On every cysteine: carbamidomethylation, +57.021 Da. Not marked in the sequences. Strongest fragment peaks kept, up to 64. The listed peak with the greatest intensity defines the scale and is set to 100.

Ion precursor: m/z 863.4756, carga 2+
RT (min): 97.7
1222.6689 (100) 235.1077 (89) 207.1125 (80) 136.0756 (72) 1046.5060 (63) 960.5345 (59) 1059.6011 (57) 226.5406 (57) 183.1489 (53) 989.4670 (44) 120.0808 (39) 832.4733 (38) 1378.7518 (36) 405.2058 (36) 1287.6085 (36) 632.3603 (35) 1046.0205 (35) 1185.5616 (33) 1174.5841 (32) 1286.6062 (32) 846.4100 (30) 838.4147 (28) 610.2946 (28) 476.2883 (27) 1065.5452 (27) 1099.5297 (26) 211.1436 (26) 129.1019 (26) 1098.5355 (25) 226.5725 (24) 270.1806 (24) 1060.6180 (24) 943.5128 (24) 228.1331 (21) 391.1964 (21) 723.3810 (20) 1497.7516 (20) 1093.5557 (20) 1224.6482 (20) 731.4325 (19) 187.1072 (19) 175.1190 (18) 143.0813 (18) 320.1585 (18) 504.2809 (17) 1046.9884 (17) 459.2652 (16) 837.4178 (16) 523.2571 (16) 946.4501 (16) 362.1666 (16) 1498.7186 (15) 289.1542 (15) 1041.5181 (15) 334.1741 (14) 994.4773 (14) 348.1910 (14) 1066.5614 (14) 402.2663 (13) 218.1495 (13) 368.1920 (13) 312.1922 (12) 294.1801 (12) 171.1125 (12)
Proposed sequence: AYLGVYVQTVTEALAK 99%
Elemental formula: C80H128N18O24; Calculated mass: 1724.9349 Da; Precursor error: +1.0 ppm; Share of listed intensity explained: 43%; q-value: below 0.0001; From protein: Periplasmic serine protease, Do/DeqQ family (Ferpe_1289, H9UCX6); Protein positions: 260-275; Observed mass: 1724.937 Da; Residues the ladder does not order: A1-Y2, G4-V5, T11-E12, A13-L14, A15-K16
Interpreted peaks: 129.1019: y1-H2O+; 136.0756: imm(Y); 207.1125: a2+; 218.1495: y2+; 235.1077: b2+; 270.1806: int. LGV; 320.1585: int. GVY; 334.1741: int. YLG; 348.1910: b3+; 391.1964: int. YVQ; 402.2663: y4+; 476.2883: a5+; 504.2809: b5+; 632.3603: y6+; 731.4325: y7+; 832.4733: y8+; 943.5128: y9-NH3+; 960.5345: y9+; 1059.6011: y10+; 1222.6689: y11+; 1378.7518: y13+

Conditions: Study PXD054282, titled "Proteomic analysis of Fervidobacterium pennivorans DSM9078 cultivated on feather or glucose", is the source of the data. Species: Fervidobacterium pennivorans DSM 9078. The peptides result from digestion with trypsin. MS instrument: Orbitrap Exploris 480.